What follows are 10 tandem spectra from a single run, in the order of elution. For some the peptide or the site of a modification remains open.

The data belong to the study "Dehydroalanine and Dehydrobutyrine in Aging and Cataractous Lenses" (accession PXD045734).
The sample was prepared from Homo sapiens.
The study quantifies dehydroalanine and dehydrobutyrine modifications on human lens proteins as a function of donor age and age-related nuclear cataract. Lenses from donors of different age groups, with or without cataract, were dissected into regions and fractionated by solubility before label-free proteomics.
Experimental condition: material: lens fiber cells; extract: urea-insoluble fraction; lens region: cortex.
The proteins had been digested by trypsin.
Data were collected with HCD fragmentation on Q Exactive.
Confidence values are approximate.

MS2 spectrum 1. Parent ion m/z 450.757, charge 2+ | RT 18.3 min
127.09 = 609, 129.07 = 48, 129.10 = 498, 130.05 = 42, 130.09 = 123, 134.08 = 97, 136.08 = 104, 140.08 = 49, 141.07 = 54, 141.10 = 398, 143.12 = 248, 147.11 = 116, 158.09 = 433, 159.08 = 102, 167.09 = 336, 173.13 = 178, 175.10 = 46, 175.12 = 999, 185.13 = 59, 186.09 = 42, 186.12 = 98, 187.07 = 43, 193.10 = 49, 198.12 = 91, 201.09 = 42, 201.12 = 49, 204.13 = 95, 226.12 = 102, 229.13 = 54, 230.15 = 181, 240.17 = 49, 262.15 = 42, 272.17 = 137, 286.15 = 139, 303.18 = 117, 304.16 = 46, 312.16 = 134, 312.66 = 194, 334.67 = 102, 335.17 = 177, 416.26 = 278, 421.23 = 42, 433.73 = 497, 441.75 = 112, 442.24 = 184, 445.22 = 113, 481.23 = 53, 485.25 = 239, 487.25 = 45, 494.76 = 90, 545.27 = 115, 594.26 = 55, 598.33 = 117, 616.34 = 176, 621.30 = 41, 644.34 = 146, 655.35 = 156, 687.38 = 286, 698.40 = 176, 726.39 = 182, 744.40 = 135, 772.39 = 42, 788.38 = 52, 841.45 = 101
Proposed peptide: [Carbamidomethyl]-RAAELGAR [0.40] / RAAE[Carbamidomethyl]LGAR [0.10]
Fragment assignments (top candidate):
mz,ion
175.12,y1
158.09,y1-NH3
687.38,y7
416.26,y4
485.25,b4
442.24,parent-NH3 2+
726.39,b7
698.40,a7
616.34,y6
655.35,b6
286.15,y3-NH3
598.33,b5
303.18,y3
441.75,parent-H2O 2+
229.13,y2-NH3

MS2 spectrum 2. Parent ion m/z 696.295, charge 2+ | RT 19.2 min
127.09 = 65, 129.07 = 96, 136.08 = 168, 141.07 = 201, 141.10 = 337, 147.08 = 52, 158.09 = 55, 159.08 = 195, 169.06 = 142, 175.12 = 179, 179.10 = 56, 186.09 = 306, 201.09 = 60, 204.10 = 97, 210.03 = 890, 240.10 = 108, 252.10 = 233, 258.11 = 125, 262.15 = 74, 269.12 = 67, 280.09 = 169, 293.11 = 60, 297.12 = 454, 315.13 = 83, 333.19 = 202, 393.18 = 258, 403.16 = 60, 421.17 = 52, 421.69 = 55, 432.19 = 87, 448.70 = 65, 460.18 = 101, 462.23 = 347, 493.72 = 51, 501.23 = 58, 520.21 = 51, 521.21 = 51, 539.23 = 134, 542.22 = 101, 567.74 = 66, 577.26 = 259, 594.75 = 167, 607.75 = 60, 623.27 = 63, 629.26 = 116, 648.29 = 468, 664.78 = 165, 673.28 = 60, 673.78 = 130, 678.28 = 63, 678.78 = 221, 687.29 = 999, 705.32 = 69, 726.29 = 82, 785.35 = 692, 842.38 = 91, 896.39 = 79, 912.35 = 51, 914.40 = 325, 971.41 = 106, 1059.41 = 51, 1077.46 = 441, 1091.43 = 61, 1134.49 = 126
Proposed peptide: no reliable match

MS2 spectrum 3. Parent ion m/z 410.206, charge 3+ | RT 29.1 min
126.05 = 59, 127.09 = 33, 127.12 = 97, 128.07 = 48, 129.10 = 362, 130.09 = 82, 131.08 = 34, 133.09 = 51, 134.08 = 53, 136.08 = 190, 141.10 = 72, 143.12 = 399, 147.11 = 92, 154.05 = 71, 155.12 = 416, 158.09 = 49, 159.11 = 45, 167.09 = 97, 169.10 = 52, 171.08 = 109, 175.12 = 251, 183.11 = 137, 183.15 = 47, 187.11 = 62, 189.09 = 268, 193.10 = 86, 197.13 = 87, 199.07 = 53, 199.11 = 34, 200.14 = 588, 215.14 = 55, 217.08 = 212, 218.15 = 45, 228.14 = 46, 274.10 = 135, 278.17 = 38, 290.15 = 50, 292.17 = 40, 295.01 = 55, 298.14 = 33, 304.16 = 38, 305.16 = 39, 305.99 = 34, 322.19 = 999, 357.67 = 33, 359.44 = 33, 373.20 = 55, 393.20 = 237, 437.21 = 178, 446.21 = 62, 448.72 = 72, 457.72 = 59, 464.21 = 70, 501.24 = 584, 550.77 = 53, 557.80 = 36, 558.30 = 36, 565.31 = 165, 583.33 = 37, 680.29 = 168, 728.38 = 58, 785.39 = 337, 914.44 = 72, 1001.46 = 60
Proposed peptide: [Carbamidomethyl]-AVSEGYKDFR [0.85]
Formula: C54H81N15O18
Theoretical neutral mass: 1227.5884 Da
Matched intensity: 60%
Taxon: Homo sapiens
Residues whose order the peaks leave open: none
Fragment assignments:
mz,ion
322.19,y2
200.14,a2
501.24,b5
785.39,y6
189.09,int. SE-CO
175.12,y1
393.20,y6 2+
217.08,int. SE
136.08,Y immonium
437.21,y3
565.31,y4
274.10,int. SEG
448.72,y7-H2O 2+
914.44,y7
464.21,int. GYKD
187.11,int. VS
1001.46,y8
457.72,y7 2+
728.38,y5
550.77,y9 2+
199.07,int. SE-H2O
169.10,int. VS-H2O
158.09,y1-NH3
228.14,b2
159.11,int. VS-CO
305.16,y2-NH3

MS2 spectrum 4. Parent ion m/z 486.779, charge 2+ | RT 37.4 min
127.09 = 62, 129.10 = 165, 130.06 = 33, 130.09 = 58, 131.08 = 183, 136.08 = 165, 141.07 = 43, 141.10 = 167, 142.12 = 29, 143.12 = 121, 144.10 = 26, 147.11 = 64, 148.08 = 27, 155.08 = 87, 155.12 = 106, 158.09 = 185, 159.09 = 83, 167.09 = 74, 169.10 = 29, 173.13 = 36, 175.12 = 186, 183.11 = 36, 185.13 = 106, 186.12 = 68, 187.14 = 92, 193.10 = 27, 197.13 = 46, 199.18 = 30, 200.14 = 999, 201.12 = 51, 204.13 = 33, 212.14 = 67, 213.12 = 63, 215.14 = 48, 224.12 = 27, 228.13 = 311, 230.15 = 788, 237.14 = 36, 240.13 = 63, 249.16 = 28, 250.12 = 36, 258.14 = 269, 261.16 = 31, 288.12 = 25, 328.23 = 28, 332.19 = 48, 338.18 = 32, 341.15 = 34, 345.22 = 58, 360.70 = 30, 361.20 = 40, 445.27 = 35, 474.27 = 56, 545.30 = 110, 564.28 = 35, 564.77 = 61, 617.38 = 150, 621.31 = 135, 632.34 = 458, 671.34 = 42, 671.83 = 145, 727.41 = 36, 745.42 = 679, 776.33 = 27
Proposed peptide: [Carbamidomethyl]-GLLSAEVAR [0.65]
Fragment assignments:
mz,ion
200.14,a2
745.42,y7
632.34,y6
228.13,b2
175.12,y1
158.09,y1-NH3
545.30,y5
345.22,y3
474.27,y4
201.12,int. LS
183.11,int. LS-H2O
173.13,int. LS-CO
288.12,int. SAE

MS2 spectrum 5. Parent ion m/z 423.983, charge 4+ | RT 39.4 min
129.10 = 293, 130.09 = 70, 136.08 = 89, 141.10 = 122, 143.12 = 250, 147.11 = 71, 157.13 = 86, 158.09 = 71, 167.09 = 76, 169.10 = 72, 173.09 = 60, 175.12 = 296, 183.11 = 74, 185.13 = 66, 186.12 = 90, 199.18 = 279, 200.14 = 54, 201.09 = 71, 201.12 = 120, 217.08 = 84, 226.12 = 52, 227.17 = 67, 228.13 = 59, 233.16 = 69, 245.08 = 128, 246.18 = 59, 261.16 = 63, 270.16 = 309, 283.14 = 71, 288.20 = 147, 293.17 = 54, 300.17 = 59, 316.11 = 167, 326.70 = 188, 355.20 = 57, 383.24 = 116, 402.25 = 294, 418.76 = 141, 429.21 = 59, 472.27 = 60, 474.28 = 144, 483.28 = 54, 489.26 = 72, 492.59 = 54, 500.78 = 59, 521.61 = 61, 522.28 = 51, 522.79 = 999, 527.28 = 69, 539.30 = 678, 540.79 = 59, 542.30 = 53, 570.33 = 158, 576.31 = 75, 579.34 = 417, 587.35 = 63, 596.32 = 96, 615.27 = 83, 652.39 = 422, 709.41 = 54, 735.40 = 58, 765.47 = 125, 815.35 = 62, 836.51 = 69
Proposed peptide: [Carbamidomethyl]-LNKEADEALLHNLR [0.40] / LNKE[Carbamidomethyl]ADEALLHNLR [0.20] / LNK[Carbamidomethyl]EADEALLHNLR [0.15]
Fragment assignments (top candidate):
mz,ion
539.30,y4
652.39,y5
270.16,y4 2+
175.12,y1
402.25,y3
199.18,int. LL-CO
143.12,a1
326.70,y5 2+
316.11,int. EAD
288.20,y2
474.28,y8-H2O 2+
418.76,y7 2+
245.08,int. DE
765.47,y6
383.24,y6 2+
157.13,int. AL-CO
217.08,int. DE-CO
576.31,y10 2+
158.09,y1-NH3
201.09,int. EA
836.51,y7
227.17,int. LL
185.13,int. AL
173.09,int. EA-CO
228.13,int. NL
429.21,b7 2+
540.79,y9 2+
483.28,y8 2+
200.14,int. NL-CO
542.30,b4
522.28,y4-NH3

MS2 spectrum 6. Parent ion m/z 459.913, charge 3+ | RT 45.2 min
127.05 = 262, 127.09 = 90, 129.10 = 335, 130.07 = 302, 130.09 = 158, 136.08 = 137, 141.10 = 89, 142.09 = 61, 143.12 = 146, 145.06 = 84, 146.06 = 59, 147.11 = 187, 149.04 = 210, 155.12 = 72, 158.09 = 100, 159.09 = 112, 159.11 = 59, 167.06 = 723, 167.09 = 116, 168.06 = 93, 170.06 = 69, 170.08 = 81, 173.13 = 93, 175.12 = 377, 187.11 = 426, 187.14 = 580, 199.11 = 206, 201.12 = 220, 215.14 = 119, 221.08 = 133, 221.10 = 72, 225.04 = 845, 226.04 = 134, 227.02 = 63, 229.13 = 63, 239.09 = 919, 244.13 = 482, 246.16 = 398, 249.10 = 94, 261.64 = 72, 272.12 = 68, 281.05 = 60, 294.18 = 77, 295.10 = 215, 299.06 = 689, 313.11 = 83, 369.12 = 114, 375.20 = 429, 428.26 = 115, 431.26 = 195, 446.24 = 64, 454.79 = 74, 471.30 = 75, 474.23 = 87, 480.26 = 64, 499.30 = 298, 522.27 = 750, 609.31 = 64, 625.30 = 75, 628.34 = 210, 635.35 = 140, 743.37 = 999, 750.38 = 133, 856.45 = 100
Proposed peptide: [Carbamidomethyl]-RLTAEDLFEAR [0.65]
Fragment assignments:
mz,ion
743.37,b6
522.27,y4
375.20,y3
246.16,y2
175.12,y1
499.30,b4
628.34,b5
635.35,y5
750.38,y6
428.26,b3
856.45,b7
158.09,y1-NH3
471.30,a4
261.64,y4 2+

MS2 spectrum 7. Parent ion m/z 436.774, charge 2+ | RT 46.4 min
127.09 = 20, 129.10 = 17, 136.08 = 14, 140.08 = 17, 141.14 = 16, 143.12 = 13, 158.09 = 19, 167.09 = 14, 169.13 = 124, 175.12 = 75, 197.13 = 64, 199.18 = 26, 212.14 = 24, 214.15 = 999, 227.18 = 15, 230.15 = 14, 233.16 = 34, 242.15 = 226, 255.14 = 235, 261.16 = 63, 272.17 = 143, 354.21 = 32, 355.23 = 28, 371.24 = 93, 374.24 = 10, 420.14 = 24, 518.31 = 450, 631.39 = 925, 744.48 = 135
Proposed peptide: [Carbamidomethyl]-ALLFVPR [0.85]
Formula: C42H69N11O9
Theoretical neutral mass: 871.5280 Da
Matched intensity: 96%
Residues whose order the peaks leave open: none
Fragment assignments:
mz,ion
214.15,a2
631.39,y5
518.31,y4
255.14,y2-NH3
242.15,b2
272.17,y2
744.48,y6
169.13,int. VP-CO
371.24,y3
175.12,y1
197.13,int. VP
261.16,int. LF
233.16,int. LF-CO
354.21,y3-NH3
355.23,b3
199.18,int. LL-CO
158.09,y1-NH3
227.18,int. LL
374.24,int. LLF

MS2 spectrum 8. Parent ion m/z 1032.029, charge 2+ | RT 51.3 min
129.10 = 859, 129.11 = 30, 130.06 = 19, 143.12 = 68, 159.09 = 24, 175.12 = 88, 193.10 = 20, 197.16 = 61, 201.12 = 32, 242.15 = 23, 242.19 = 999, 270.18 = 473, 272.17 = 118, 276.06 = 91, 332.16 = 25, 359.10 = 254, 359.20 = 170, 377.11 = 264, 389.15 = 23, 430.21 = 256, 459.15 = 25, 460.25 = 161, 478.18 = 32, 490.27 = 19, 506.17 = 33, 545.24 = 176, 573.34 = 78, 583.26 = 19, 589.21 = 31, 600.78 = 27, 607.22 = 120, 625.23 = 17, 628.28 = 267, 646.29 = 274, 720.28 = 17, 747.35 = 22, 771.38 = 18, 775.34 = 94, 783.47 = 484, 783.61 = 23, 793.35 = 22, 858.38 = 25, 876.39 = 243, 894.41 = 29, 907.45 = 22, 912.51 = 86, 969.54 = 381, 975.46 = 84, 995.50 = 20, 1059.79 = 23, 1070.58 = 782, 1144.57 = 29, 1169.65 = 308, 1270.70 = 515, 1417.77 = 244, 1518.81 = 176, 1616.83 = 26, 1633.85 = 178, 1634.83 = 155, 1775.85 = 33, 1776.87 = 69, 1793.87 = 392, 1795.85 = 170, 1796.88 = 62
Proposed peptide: [Carbamidomethyl]-VIC[Carbamidomethyl]DTFTVTGEPLLTSPR [0.65]
Fragment assignments:
mz,ion
242.19,a2
129.10,a1
1070.58,y10
1270.70,y12
783.47,y7
270.18,b2
1793.87,y16
969.54,y9
1169.65,y11
646.29,b5
628.28,b5-H2O
377.11,int. C[Carbamidomethyl]DT
430.21,b3
359.10,int. C[Carbamidomethyl]DT-H2O
1417.77,y13
876.39,b7-H2O
1633.85,y15
1518.81,y14
545.24,b4
359.20,y3
460.25,y4
272.17,y2
775.34,b6-H2O
276.06,int. C[Carbamidomethyl]D
175.12,y1
912.51,y8
975.46,b8-H2O
573.34,y5
1775.85,y16-H2O
201.12,int. TV
129.11,R immonium
1616.83,y15-NH3
389.15,int. IC[Carbamidomethyl]D

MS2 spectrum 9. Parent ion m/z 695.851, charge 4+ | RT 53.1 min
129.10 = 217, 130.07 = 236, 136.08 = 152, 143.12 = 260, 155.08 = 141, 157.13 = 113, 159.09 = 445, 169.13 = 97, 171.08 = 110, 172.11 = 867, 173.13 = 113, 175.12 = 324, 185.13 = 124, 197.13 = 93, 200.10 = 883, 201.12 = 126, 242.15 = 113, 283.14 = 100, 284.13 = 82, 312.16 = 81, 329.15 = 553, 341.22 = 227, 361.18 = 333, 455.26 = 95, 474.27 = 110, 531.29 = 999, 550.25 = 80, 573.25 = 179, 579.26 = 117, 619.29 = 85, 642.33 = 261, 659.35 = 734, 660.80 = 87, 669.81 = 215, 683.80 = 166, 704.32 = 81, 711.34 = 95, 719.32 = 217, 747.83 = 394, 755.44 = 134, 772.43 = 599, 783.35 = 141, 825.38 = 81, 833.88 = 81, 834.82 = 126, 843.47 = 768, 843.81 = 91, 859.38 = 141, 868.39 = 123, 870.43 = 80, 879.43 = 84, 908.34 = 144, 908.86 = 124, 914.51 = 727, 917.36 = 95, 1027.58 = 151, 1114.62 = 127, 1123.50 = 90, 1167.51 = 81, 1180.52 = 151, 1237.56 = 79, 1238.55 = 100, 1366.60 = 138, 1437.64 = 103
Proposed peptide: [Carbamidomethyl]-AAEPERPADEGWAGATSLAALQGLGER [0.55]
Fragment assignments:
mz,ion
531.29,y5
200.10,b2
172.11,a2
843.47,y8
659.35,y6
914.51,y9
772.43,y7
329.15,b3
159.09,W immonium
747.83,b14 2+
361.18,y3
175.12,y1
719.32,b13 2+
683.80,b12 2+
1027.58,y10
1180.52,b11
783.35,b15 2+
1366.60,b12
1114.62,y11
201.12,int. SL
185.13,int. LA
868.39,b17-H2O 2+
157.13,int. LA-CO
173.13,int. SL-CO
242.15,int. LQ
474.27,y4
1437.64,b13
711.34,b6
1123.50,b10
879.43,b8
284.13,int. PAD
833.88,b16 2+

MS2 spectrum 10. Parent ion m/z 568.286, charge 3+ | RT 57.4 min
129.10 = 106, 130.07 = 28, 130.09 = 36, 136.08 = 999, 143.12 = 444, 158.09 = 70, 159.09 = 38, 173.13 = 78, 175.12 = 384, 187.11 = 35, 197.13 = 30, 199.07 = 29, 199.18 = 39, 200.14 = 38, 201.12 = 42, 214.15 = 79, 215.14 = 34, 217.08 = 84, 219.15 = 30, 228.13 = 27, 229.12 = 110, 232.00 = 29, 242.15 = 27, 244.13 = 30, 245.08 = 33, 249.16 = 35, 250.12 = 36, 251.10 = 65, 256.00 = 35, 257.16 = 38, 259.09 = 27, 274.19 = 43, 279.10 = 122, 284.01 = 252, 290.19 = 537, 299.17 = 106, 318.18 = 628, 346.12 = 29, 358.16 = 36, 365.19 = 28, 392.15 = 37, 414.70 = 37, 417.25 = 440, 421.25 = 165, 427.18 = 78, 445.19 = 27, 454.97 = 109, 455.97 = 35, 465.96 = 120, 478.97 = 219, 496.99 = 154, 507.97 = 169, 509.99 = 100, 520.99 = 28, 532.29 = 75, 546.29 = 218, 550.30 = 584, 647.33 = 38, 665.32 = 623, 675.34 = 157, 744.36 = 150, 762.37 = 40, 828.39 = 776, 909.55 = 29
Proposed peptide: [Carbamidomethyl]-IFVEESIYDEFVR [0.75]
Fragment assignments:
mz,ion
136.08,Y immonium
828.39,y6
318.18,b2
665.32,y5
550.30,y4
290.19,a2
143.12,a1
417.25,b3
175.12,y1
546.29,b4
421.25,y3
675.34,b5
744.36,b6-H2O
279.10,int. YD
229.12,int. VE
217.08,int. ES
173.13,int. SI-CO
532.29,y4-H2O
158.09,y1-NH3
251.10,int. YD-CO
274.19,y2
201.12,int. SI
762.37,b6
257.16,y2-NH3
414.70,y6 2+
392.15,int. DEF
358.16,int. VEE
245.08,int. DE
199.07,int. ES-H2O
346.12,int. EES
259.09,int. EE
445.19,int. VEES